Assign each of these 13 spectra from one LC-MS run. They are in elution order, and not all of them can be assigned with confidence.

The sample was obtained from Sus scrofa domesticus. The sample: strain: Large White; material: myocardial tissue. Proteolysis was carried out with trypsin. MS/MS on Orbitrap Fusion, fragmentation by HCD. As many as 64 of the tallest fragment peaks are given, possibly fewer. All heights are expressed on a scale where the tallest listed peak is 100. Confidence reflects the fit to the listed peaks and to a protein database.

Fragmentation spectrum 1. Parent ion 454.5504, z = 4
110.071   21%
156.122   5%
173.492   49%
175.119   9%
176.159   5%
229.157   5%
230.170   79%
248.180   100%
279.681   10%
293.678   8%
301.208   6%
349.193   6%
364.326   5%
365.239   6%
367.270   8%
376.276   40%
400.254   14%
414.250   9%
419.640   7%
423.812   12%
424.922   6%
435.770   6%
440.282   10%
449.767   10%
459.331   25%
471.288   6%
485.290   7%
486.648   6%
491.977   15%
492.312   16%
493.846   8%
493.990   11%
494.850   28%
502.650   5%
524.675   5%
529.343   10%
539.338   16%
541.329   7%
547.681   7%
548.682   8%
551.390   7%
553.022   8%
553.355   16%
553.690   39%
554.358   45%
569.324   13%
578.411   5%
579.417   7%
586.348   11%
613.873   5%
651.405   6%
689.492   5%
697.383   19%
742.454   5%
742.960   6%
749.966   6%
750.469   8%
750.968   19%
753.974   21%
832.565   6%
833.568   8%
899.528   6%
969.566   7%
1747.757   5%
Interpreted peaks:
376.276  y1+ +K[TMT6plex]
367.270  y2++ +K[TMT6plex]
423.812  y3++ +L
459.331  y4++ +A
494.850  y5++ +A
551.390  y6++ +L
301.208  b1+ +[TMT6plex]-A
229.157  b2++ +R
586.348  b3+ +E
293.678  b3++
414.250  b5++ +QL
449.767  b6++ +A
969.566  b7+ +A
485.290  b7++
440.282  b2-NH3+
569.324  b3-NH3+
697.383  b4-NH3+
349.193  b4-NH3++
230.170  cleaved tag
Matches:
  [TMT6plex]-AREQLAALK[TMT6plex]K[TMT6plex] [99%]

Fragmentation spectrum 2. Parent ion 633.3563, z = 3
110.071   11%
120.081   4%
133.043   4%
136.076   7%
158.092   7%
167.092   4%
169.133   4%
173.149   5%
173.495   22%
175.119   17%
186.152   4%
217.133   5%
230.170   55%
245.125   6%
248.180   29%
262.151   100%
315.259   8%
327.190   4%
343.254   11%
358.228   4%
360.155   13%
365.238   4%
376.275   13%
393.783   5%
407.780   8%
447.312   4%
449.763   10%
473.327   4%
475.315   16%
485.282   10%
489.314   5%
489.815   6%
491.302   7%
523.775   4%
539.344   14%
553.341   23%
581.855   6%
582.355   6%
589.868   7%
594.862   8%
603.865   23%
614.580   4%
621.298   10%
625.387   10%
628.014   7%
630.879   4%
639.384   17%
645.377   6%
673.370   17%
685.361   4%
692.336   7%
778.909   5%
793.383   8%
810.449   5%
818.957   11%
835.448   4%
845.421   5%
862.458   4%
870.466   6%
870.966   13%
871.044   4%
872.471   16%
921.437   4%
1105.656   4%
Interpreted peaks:
175.119  y1+ +R
262.151  y2+ +S
621.298  y5+ +PFD
692.336  y6+ +A
793.383  y7+ +T
921.437  y8+ +Q
343.254  b1+ +[TMT6plex]-I
407.780  b3++ +K[TMT6plex]N
489.314  b4++ +Y
553.341  b5++ +Q
603.865  b6++ +T
639.384  b7++ +A
818.957  b10++ +PFD
158.092  y1-NH3+
245.125  y2-NH3+
360.155  y3-NH3+
594.862  b6-H2O++
810.449  b10-NH3++
315.259  a1+
120.081  immonium F
136.076  immonium Y
230.170  cleaved tag
489.815  b4++ isotope
Matches:
  [TMT6plex]-IK[TMT6plex]NYQTAPFDSR [99%]

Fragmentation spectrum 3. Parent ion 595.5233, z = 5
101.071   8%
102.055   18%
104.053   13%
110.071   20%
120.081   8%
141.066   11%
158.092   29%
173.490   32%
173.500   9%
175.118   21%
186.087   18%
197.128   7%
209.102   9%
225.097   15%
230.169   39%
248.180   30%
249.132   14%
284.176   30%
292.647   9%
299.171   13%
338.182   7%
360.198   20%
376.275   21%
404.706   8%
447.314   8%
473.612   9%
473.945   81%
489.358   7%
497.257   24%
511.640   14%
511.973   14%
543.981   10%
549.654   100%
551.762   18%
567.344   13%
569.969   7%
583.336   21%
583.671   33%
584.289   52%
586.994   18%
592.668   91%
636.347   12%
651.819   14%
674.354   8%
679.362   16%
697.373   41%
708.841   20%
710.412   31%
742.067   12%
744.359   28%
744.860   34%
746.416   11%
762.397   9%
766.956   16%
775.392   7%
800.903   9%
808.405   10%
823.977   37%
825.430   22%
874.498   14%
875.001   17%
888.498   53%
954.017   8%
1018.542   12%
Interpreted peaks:
175.118  y1+ +R
360.198  y3+ +AN
497.257  y4+ +H
249.132  y4++
875.001  b9++
583.671  b9+++
158.092  y1-NH3+
101.071  immonium Q
102.055  immonium E
104.053  immonium M
110.071  immonium H
230.169  cleaved tag
Matches:
  [TMT6plex]-K[TMT6plex]K[TMT6plex]M[Oxidation]EGDLNEMEIQLNHANR [50%]
  [TMT6plex]-K[TMT6plex]K[TMT6plex]MEGDLNEM[Oxidation]EIQLNHANR [10%]
The peaks do not settle the modification site.

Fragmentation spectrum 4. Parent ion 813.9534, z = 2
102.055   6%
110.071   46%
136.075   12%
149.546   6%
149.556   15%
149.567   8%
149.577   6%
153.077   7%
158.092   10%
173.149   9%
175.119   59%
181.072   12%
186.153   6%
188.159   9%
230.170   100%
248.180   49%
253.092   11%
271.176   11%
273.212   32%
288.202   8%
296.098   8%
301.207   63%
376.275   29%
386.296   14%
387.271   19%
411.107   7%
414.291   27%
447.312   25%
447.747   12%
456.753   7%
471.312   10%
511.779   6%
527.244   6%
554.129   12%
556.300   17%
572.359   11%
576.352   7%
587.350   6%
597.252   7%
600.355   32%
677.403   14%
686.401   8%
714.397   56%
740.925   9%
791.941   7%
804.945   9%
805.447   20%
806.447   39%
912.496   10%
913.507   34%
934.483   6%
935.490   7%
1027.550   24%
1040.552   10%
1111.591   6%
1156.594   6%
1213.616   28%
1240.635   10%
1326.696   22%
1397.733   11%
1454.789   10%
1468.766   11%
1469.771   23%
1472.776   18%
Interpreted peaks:
175.119  y1+ +R
288.202  y2+ +L
387.271  y3+ +V
587.350  y5+ +AE
805.447  y7+ +AF
1326.696  y12+
301.207  b1+ +[TMT6plex]-A
1040.552  b8+
1111.591  b9+ +A
1240.635  b10+ +E
158.092  y1-NH3+
271.176  y2-NH3+
273.212  a1+
804.945  p-H2O++
102.055  immonium E
136.075  immonium Y
230.170  cleaved tag
Matches:
  [TMT6plex]-AYSASLAFAEVLR [99%]

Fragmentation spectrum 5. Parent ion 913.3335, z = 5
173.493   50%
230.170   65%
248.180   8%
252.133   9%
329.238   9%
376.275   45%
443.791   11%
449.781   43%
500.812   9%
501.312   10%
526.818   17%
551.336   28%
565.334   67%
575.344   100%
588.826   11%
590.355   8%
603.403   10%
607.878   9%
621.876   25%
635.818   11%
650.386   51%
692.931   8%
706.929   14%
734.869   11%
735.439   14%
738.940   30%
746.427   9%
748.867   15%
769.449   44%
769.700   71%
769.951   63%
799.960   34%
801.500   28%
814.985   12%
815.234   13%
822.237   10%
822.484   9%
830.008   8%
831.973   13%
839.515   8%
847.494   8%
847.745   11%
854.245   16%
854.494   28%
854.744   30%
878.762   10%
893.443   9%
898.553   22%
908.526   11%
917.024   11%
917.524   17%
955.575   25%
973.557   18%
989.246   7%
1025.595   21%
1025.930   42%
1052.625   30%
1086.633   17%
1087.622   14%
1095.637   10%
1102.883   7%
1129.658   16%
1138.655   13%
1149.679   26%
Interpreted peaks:
376.275  y1+ +K[TMT6plex]
603.403  y3+ +NL
801.500  y5+ +PT
898.553  y6+ +P
449.781  y6++
955.575  y7+ +G
1052.625  y8+ +P
526.818  y8++
1149.679  y9+ +P
575.344  y9++
329.238  b1+ +[TMT6plex]-V
443.791  b4++ +K[TMT6plex]AE
500.812  b5++ +N
1129.658  b6+ +E
565.334  b6++
621.876  b7++ +I
650.386  b8++ +G
706.929  b9++ +I
735.439  b10++ +G
799.960  b11++ +E
1025.595  b23+++
1095.637  b25+++ +PI
1138.655  b26+++ +E
252.133  int PPG
839.515  int PVVAK[TMT6plex]D
230.170  cleaved tag
501.312  b5++ isotope
1025.930  b23+++ isotope
Matches:
  [TMT6plex]-VK[TMT6plex]AENEIGIGEPSLPSRPVVAK[TMT6plex]DPIEPPGPPTNLK[TMT6plex] [99%]

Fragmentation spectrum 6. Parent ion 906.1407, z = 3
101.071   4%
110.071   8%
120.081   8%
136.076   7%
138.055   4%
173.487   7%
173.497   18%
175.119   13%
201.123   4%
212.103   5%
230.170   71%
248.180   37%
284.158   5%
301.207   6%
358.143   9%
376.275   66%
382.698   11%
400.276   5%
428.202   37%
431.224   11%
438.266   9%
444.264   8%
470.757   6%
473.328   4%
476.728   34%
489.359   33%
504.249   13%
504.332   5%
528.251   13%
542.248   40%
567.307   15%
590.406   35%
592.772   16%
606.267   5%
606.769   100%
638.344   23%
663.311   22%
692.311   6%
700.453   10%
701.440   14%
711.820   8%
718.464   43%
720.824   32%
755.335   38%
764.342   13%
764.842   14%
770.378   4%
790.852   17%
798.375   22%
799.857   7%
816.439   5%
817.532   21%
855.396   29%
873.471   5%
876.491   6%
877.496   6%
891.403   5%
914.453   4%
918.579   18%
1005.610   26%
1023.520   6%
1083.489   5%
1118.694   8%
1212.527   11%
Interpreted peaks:
376.275  y1+ +K[TMT6plex]
489.359  y2+ +L
590.406  y3+ +T
718.464  y4+ +Q
817.532  y5+ +V
918.579  y6+ +T
1005.610  y7+ +S
1118.694  y8+ +L
301.207  b1+ +[TMT6plex]-A
438.266  b2+ +H
567.307  b3+ +E
284.158  b3++
638.344  b4+ +A
798.375  b5+ +C[Carbamidomethyl]
855.396  b6+ +G
428.202  b6++
476.728  b7++ +P
1083.489  b8+ +M
542.248  b8++
1212.527  b9+ +E
606.769  b9++
663.311  b10++ +I
720.824  b11++ +D
764.342  b12++ +S
799.857  b13++ +A
700.453  y4-H2O+
701.440  y4-NH3+
711.820  b11-H2O++
755.335  b12-H2O++
790.852  b13-H2O++
770.378  a5+
201.123  int LS
358.143  int PME
101.071  immonium Q
110.071  immonium H
230.170  cleaved tag
764.842  b12++ isotope
Matches:
  [TMT6plex]-AHEAC[Carbamidomethyl]GPMEIDSALSTVQTLK[TMT6plex] [99%]

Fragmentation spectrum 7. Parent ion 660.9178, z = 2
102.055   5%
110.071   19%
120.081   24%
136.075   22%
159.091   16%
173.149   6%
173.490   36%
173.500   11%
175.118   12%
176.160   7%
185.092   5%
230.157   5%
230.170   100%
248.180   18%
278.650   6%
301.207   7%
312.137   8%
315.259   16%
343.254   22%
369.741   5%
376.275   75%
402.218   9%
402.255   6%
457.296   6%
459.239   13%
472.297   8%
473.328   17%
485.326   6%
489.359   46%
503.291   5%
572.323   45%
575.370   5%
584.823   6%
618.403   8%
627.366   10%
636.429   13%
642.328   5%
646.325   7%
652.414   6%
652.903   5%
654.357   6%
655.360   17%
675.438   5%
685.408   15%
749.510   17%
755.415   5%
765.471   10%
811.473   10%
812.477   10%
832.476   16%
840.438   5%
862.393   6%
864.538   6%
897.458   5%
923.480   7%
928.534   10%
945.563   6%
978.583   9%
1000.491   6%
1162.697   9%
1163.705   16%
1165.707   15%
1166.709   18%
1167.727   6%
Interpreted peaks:
376.275  y1+ +K[TMT6plex]
489.359  y2+ +L
636.429  y3+ +F
749.510  y4+ +L
864.538  y5+ +D
978.583  y6+ +N
343.254  b1+ +[TMT6plex]-L
457.296  b2+ +N
572.323  b3+ +D
685.408  b4+ +L
832.476  b5+ +F
945.563  b6+ +L
928.534  b6-NH3+
315.259  a1+
120.081  immonium F
230.170  cleaved tag
Matches:
  [TMT6plex]-LNDLFLK[TMT6plex] [99%]

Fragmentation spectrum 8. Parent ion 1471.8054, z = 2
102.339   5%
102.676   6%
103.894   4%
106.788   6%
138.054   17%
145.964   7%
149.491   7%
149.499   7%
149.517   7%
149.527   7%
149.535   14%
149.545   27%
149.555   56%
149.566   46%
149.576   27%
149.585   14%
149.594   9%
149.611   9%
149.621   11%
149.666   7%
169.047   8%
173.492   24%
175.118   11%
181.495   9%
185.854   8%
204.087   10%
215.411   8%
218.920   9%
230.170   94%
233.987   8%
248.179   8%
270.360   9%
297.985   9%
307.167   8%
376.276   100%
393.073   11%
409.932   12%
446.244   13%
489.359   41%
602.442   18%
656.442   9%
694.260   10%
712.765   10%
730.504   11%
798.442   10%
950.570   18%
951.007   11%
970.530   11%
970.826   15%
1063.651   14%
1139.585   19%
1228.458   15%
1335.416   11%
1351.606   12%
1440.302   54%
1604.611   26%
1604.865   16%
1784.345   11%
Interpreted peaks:
376.276  y1+ +K[TMT6plex]
489.359  y2+ +I
602.442  y3+ +I
730.504  y4+ +Q
446.244  b2+ +[TMT6plex]-SE
950.570  b4+ +FK[TMT6plex]
1063.651  b5+ +L
230.170  cleaved tag
Matches:
  [TMT6plex]-SEFK[TMT6plex]LELDDVTSNM[Oxidation]EQIIK[TMT6plex] [90%]

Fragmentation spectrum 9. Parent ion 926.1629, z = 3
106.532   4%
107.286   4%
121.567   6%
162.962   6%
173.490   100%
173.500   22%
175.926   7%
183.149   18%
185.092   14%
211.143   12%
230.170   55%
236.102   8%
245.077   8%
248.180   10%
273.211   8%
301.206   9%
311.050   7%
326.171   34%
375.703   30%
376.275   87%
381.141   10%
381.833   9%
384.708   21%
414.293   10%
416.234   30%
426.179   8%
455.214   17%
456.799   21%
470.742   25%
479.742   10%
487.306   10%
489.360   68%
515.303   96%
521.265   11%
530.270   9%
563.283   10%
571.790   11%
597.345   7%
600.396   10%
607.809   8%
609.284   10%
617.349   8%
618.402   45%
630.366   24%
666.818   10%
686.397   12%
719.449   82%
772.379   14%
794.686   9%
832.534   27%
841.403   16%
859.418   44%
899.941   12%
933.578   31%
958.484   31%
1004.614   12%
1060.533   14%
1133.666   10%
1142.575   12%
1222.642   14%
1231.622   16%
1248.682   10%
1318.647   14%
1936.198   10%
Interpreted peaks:
376.275  y1+ +K[TMT6plex]
489.360  y2+ +L
618.402  y3+ +E
719.449  y4+ +T
832.534  y5+ +L
933.578  y6+ +T
1004.614  y7+ +A
1133.666  y8+ +E
1248.682  y9+ +D
416.234  b2+ +[TMT6plex]-GE
515.303  b3+ +V
772.379  b5+ +PC[Carbamidomethyl]
859.418  b6+ +S
958.484  b7+ +V
1231.622  b10+ +TTA
1318.647  b11+ +S
600.396  y3-H2O+
841.403  b6-H2O+
1142.575  b9-H2O+
487.306  a3+
183.149  int PL-CO
185.092  int SP
211.143  int PL
245.077  int DE
326.171  int EVP
455.214  int PLDE
230.170  cleaved tag
Matches:
  [TMT6plex]-GEVPC[Carbamidomethyl]SVTTASPLDEATLTELK[TMT6plex] [99%]

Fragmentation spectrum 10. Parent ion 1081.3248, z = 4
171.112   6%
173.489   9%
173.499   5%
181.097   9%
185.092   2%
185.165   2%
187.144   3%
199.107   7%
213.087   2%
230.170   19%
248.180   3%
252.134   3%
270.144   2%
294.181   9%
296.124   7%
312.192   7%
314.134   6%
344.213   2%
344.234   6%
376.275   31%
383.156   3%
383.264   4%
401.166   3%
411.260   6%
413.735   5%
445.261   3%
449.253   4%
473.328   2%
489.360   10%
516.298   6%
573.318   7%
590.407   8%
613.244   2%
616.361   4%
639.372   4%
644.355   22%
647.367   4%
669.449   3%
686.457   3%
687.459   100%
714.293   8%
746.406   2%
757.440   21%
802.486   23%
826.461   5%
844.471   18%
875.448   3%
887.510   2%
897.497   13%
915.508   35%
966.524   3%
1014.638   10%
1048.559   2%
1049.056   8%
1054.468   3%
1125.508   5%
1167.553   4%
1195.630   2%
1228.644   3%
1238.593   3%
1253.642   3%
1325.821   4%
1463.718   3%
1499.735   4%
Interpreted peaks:
376.275  y1+ +K[TMT6plex]
489.360  y2+ +I
590.407  y3+ +T
687.459  y4+ +P
344.234  y4++
802.486  y5+ +D
1014.638  y7+ +VL
1325.821  y10+ +PTI
344.213  b1+ +[TMT6plex]-N
445.261  b2+ +T
516.298  b3+ +A
573.318  b4+ +G
644.355  b5+ +A
757.440  b6+ +I
844.471  b7+ +S
915.508  b8+ +A
1228.644  b11+ +PSE
1195.630  b19++
1463.718  b23++
669.449  y4-H2O+
826.461  b7-H2O+
897.497  b8-H2O+
616.361  a5+
887.510  a8+
171.112  int PT-CO
181.097  int PT-H2O
185.092  int PS
199.107  int PT
213.087  int DP
252.134  int APT-H2O
270.144  int APT
294.181  int PTI-H2O
296.124  int PSE-H2O
312.192  int PTI
314.134  int PSE
401.166  int PSES
411.260  int PTIV
639.372  int PTIVLD
746.406  int IC[Carbamidomethyl]K[TMT6plex]D
230.170  cleaved tag
Matches:
  [TMT6plex]-NTAGAISAPSESTETIIC[Carbamidomethyl]K[TMT6plex]DEYEAPTIVLDPTIK[TMT6plex] [99%]

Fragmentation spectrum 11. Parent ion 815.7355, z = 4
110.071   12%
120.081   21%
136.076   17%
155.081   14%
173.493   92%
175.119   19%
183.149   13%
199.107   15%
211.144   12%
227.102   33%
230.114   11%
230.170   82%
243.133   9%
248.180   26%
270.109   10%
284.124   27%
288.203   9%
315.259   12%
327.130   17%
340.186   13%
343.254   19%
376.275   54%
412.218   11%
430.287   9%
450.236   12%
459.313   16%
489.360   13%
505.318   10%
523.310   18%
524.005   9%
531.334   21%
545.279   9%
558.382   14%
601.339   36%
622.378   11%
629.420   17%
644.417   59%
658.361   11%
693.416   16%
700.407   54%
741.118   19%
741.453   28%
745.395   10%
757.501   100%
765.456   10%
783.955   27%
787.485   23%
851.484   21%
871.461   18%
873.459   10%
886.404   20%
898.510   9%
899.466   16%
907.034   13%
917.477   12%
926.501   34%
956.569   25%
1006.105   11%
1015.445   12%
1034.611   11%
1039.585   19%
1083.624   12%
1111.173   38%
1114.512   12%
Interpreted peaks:
376.275  y1+ +K[TMT6plex]
907.034  y9++
956.569  y10++ +V
1006.105  y11++ +V
1111.173  y13++ +PL
741.118  y13+++
343.254  b1+ +[TMT6plex]-I
601.339  b3+ +EE
700.407  b4+ +V
926.501  b6+ +PE
1039.585  b7+ +L
315.259  a1+
898.510  a6+
340.186  int PEL
136.076  immonium Y
230.170  cleaved tag
741.453  y13+++ isotope
Matches:
  [TMT6plex]-IEEVPELPLVVEDK[TMT6plex]VESYK[TMT6plex]K[TMT6plex] [90%]
Probable second peptide in the scan: [TMT6plex]-TVTLIPGDGIGPEISAAVM[Oxidation]K[TMT6plex], 3+, precursor 815.13. Ions: b2+ 430.287, y2+ 523.310, b3+ 531.334, y3+ 622.378, b4+ 644.417, y4+ 693.416, b5+ 757.501, y6+ 851.484, b9+ 1083.624

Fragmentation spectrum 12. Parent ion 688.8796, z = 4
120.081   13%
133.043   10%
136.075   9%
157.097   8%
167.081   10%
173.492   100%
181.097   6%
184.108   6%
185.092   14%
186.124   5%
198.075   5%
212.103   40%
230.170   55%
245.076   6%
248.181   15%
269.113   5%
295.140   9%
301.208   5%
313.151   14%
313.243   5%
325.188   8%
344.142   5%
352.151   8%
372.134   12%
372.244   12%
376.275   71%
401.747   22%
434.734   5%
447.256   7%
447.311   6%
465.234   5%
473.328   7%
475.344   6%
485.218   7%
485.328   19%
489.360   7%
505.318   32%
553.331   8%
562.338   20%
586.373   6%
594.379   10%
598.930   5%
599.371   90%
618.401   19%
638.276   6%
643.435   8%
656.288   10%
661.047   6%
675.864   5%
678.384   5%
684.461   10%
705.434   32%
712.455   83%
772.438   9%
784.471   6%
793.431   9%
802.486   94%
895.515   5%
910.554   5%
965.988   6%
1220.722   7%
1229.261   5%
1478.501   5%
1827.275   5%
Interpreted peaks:
376.275  y1+ +K[TMT6plex]
505.318  y2+ +E
618.401  y3+ +L
705.434  y4+ +S
802.486  y5+ +P
401.747  y5++
301.208  b1+ +[TMT6plex]-A
372.244  b2+ +A
485.328  b3+ +L
599.371  b4+ +N
712.455  b5+ +L
910.554  b7+ +PT
784.471  y5-H2O+
684.461  a5+
157.097  int PS-CO
167.081  int PS-H2O
184.108  int PN-CO
185.092  int PS
212.103  int PN
245.076  int ED
295.140  int PTN-H2O
313.151  int PTN
325.188  int NLP
372.134  int C[Carbamidomethyl]PN
485.218  int C[Carbamidomethyl]PNI
656.288  int PTNVED
133.043  immonium C(cam)
230.170  cleaved tag
Matches:
  [TMT6plex]-AALNLPTNVEDVC[Carbamidomethyl]PNIPSLEK[TMT6plex] [99%]

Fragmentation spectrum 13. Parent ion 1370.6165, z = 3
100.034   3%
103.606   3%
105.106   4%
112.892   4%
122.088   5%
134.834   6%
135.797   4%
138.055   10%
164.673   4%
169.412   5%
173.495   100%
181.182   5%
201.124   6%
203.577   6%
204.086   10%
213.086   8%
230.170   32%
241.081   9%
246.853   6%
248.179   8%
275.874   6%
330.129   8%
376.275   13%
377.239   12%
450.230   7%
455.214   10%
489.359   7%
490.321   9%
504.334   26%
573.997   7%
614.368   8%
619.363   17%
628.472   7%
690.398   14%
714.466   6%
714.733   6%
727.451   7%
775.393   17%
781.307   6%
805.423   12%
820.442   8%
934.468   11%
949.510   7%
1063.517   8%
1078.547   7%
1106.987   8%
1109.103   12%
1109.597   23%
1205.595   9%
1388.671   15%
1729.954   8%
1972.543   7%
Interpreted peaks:
376.275  y1+ +K[TMT6plex]
504.334  y2+ +Q
690.398  y4+ +AD
805.423  y5+ +D
934.468  y6+ +E
1063.517  y7+ +E
1388.671  y10+ +PDL
377.239  b1+ +[TMT6plex]-F
490.321  b2+ +L
619.363  b3+ +E
820.442  b6+ +SGG
1205.595  b10+
330.129  int EEA
455.214  int EPDL
230.170  cleaved tag
Matches:
  [TMT6plex]-FLESGGQEGAGGDDDLEDLEEAEEPDLEEDADQK[TMT6plex] [90%]